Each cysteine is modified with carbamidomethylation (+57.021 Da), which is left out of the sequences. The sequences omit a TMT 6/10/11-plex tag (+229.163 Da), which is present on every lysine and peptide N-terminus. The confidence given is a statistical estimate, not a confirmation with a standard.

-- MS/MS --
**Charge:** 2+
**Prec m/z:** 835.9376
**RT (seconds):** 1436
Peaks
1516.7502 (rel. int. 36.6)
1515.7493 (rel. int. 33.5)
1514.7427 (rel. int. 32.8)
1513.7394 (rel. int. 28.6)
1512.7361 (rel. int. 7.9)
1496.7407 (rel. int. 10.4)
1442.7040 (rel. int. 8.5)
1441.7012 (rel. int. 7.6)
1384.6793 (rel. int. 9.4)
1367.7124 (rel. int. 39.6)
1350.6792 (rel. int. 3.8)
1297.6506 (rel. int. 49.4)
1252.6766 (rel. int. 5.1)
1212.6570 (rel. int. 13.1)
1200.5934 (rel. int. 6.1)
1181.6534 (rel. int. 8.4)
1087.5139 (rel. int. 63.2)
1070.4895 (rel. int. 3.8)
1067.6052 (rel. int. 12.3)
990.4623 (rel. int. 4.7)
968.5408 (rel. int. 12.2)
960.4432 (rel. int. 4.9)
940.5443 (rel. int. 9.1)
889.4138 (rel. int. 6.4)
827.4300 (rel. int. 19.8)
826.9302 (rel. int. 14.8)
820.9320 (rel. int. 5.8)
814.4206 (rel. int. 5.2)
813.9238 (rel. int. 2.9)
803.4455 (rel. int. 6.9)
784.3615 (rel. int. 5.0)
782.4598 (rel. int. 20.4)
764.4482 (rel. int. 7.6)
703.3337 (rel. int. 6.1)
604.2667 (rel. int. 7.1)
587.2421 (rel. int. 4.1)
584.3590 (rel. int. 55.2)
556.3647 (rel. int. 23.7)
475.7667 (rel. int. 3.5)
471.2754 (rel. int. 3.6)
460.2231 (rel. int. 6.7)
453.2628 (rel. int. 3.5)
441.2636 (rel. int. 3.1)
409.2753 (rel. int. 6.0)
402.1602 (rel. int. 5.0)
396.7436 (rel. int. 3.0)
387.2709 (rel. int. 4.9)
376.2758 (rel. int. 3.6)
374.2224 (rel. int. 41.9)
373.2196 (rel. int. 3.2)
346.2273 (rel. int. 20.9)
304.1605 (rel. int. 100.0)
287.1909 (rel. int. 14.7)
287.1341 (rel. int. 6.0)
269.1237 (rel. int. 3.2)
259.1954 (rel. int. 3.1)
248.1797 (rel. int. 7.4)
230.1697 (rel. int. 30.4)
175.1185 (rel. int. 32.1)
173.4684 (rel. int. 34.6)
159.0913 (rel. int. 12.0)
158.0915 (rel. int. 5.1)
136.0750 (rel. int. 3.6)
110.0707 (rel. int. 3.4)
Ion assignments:
ion	m/z
y1	175.1185
y2	304.1605
y5	604.2667
y6	703.3337
y7	889.4138
y8	990.4623
y9	1087.5139
y10	1200.5934
y11	1297.6506
y12	1384.6793
b1	287.1909
b2	374.2224
b3	471.2754
b4	584.3590
b6	782.4598
b7	968.5408
b8	1067.6052
b9	1181.6534
b10	1252.6766
b11	1367.7124
y1-NH3	158.0915
y2-NH3	287.1341
y3-NH3	402.1602
y5-NH3	587.2421
y9-NH3	1070.4895
b3-H2O	453.2628
b6-H2O	764.4482
b11-NH3	1350.6792
a1	259.1954
a2	346.2273
a4	556.3647
a7	940.5443
precursor-H2O 2+	826.9302
precursor-NH3 2+	827.4300
imm W	159.0913
tag ion	230.1697
Proposed peptide: GSPLPTWVNADER
Confidence: 99%
PTMs: only the fixed ones
Theoretical neutral mass: 1669.8627 Da
Mass error: -1.2 ppm
Cleavages seen: 12 of 12
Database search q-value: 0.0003
Protein match: Kynureninase (BNA5, G0S6V5)
Residues whose order the peaks leave open: none

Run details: The sample is from Thermochaetoides thermophila. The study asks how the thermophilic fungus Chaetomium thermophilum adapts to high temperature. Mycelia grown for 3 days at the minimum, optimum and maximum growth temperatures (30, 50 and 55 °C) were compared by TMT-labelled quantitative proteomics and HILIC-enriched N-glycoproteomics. Conditions of this sample: strain: CGMCC 3.17990; material: mycelium; medium: CCM medium; time: 3 days growth; temperature: 30, 50 and 55 °C mixed in one TMT set; fraction: 1. The proteins had been digested by trypsin. Peptides were fragmented with HCD and the spectra were recorded on Q Exactive Plus.